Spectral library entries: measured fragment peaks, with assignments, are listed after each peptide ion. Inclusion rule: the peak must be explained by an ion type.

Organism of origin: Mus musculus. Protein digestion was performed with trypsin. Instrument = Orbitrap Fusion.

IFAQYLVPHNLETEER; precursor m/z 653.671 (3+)
175.120 4 y1
200.104 10 internal AQ
233.166 34 a2
235.120 7 internal PH
249.161 5 internal YL-28
261.161 17 b2
277.156 8 internal YL
292.131 3 internal QY
304.163 6 y2
332.200 3 b3
347.174 4 internal FAQ
363.169 15 internal AQY
376.226 3 internal YLV
405.215 5 internal QYL
476.255 9 internal AQYL
510.240 3 internal FAQY
514.248 13 y8^2
534.255 6 y4
554.264 3 y9-17^2
562.775 30 y9^2
612.315 8 y10^2
663.301 5 y5
668.845 2 y11^2
750.380 7 y12^2
755.403 3 b13-17^2
776.386 8 y6
805.904 5 y13-17^2
849.933 5 y14^2
890.429 16 y7
923.478 3 y15^2
1027.488 6 y8
1107.527 5 y9-17
1124.539 100 y9
1223.606 11 y10
1336.694 5 y11
Estimated probability: 0.99

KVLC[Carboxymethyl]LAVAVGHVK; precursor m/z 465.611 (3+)
129.103 74 y1-18
130.087 31 y1-17
147.113 41 y1
211.145 40 b2-17
246.183 14 y2
383.244 15 y3
440.266 53 y4
502.273 17 b4
539.336 55 y5
610.373 100 y6
615.361 34 b5
658.399 19 a6
686.398 74 b6
709.443 25 y7
780.482 11 y8
785.462 21 b7
Estimated probability: 0.99

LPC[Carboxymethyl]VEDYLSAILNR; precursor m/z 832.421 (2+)
211.146 27 b2
259.076 60 internal PC[Carboxymethyl]
372.160 39 b3
673.404 61 y6
775.877 58 y13^2
786.485 52 y7
949.552 72 y8
1064.585 100 y9
1193.621 75 y10
1194.623 83 y10 13C
1292.703 69 y11
1453.701 73 y12
Estimated probability: 0.99

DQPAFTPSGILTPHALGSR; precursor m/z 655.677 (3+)
169.098 40 internal PA
171.113 6 internal GI
175.119 9 y1
197.129 5 internal LT-18
199.108 5 internal TP
215.141 7 internal LT
226.083 6 b2-18
227.068 16 b2-17
244.095 44 b2
249.126 6 internal FT
258.145 7 internal SGI
316.168 28 internal PAF
319.176 9 y3
320.162 9 internal AFT
355.201 15 internal PSGI
369.208 13 y7^2
417.218 20 internal PAFT
432.261 9 y4
468.285 9 internal PSGIL
503.297 7 y5
561.329 9 y11^2
569.332 13 internal PSGILT
574.650 14 y17^3
644.373 9 y13-18^2
644.861 11 y13-17^2
653.373 70 y13^2
703.898 31 y14^2
737.413 100 y7
777.421 7 y15^2
804.434 7 y16-17^2
838.460 52 y8
951.546 56 y9
1064.633 8 y10
1121.644 17 y11
1208.688 11 y12
1305.740 74 y13
1406.795 10 y14
Estimated probability: 0.99